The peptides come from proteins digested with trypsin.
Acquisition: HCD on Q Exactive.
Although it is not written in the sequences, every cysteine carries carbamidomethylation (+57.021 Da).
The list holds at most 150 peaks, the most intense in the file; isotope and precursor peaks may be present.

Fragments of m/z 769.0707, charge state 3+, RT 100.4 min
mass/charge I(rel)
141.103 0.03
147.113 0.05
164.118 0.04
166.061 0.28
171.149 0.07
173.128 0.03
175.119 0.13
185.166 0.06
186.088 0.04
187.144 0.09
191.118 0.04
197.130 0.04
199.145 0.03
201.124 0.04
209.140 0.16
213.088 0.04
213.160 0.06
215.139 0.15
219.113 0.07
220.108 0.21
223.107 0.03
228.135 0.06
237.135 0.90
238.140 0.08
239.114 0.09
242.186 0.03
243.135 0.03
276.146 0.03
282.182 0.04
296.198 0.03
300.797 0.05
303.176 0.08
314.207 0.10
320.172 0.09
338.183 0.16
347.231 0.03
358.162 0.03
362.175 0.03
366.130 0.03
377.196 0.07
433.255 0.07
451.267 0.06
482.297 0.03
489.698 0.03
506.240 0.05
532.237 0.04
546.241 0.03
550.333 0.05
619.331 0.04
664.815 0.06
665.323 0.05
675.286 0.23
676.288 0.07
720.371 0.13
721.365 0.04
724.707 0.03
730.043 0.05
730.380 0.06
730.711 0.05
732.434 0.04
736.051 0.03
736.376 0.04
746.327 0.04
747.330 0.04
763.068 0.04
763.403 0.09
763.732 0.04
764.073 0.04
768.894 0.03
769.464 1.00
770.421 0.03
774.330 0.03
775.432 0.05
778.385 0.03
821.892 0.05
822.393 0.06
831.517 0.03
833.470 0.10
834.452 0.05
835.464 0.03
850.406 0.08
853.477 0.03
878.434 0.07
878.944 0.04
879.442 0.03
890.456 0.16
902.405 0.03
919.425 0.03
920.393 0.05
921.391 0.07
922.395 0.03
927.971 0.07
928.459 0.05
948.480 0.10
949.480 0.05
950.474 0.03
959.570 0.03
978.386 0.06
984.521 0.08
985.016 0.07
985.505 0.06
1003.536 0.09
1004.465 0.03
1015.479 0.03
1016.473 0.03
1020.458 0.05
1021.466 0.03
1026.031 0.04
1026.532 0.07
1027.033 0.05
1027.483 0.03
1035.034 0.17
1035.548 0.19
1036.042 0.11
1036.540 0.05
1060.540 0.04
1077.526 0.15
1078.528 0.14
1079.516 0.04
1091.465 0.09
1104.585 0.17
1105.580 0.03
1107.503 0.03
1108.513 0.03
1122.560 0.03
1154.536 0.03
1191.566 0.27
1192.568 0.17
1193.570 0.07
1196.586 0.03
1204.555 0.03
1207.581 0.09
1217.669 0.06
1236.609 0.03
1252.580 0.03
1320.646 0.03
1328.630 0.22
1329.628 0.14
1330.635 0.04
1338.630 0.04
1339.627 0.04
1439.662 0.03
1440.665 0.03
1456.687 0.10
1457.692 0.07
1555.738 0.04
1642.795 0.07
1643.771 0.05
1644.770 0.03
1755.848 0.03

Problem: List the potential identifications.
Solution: VHTIVISVQHNEDITLEAMR (0.99)

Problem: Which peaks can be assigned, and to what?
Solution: 173.128 [IS-CO internal], 175.119 [y1], 185.166 [IV-CO internal], 187.144 [TI-CO internal], 197.130 [TI-H2O internal], 201.124 [IS internal], 209.140 [a2], 213.160 [IV internal], 215.139 [TI internal], 228.135 [VQ internal], 237.135 [b2], 238.140 [b2 isotope], 239.114 [HT internal], 243.135 [LE internal], 296.198 [TIV-H2O internal], 314.207 [TIV internal], 320.172 [b3-H2O], 338.183 [b3], 358.162 [EDI internal], 377.196 [y3], 433.255 [b4-H2O], 451.267 [b4], 506.240 [y4], 550.333 [b5], 619.331 [y5], 664.815 [y11++], 665.323 [y11++ isotope], 720.371 [y6], 732.434 [b7-H2O], 736.051 [y19+++], 763.068 [precursor-H2O+++], 763.403 [precursor-NH3+++], 763.732 [precursor-NH3+++ isotope], 778.385 [y13++], 821.892 [y14++], 822.393 [y14++ isotope], 831.517 [b8-H2O], 878.434 [y15++], 927.971 [y16++], 948.480 [y8], 949.480 [y8 isotope], 959.570 [b9-H2O], 984.521 [y17++], 985.016 [y17++ isotope], 1026.031 [y18-H2O++], 1026.532 [y18-NH3++], 1027.033 [y18-NH3++ isotope], 1035.034 [y18++], 1077.526 [y9], 1078.528 [y9 isotope], 1191.566 [y10], 1192.568 [y10 isotope], 1193.570 [y10 2nd isotope], 1328.630 [y11], 1329.628 [y11 isotope], 1330.635 [y11 2nd isotope], 1439.662 [y12-NH3], 1440.665 [y12-NH3 isotope], 1456.687 [y12], 1457.692 [y12 isotope], 1555.738 [y13], 1642.795 [y14], 1755.848 [y15]